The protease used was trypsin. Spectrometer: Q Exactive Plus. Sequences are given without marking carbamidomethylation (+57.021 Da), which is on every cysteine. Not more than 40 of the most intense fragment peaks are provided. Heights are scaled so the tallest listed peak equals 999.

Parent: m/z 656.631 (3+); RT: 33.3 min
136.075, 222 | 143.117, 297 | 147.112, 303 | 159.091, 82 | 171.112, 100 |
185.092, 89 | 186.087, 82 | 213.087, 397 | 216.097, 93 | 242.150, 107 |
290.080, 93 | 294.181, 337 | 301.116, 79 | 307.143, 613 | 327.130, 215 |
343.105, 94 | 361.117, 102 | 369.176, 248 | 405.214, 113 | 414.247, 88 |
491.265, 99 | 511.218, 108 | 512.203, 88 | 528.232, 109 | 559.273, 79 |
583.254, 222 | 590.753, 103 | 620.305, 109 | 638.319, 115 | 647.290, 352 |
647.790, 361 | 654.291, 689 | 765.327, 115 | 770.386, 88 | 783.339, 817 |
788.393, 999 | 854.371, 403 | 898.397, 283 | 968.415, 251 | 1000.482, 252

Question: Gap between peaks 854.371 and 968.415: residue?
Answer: Between the peaks lies a gap of 114.044, matching asparagine (N), for which the residue mass is 114.043.

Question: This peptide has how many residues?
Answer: Residue count: 17.

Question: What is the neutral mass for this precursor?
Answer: 1966.871 Da, i.e. (m/z − 1.00728) × 3.

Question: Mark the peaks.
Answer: y1 (147.112), imm. W (159.091), DP-28 internal (185.092), DP internal (213.087), CE internal (290.080), y2 (294.181), PDN internal (327.130), EAC-18 internal (343.105), EAC internal (361.117), y3-18 (405.214), b3 (414.247), y4 (583.254), y10^2 (590.753), y5 (654.291), y6-18 (765.327), b7-18 (770.386), y6 (783.339), b7 (788.393), y7 (854.371), y8 (968.415), b9 (1000.482)

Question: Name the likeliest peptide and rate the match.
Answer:
* KVWTGTDPDNAEACEFK (confidence 99%)
Probably mixed in: QGDIDYEAICK/2 at m/z 656.30, with b2 (186.087), b3 (301.116), y2 (307.143), y4 (491.265), y5 (620.305), y7 (898.397)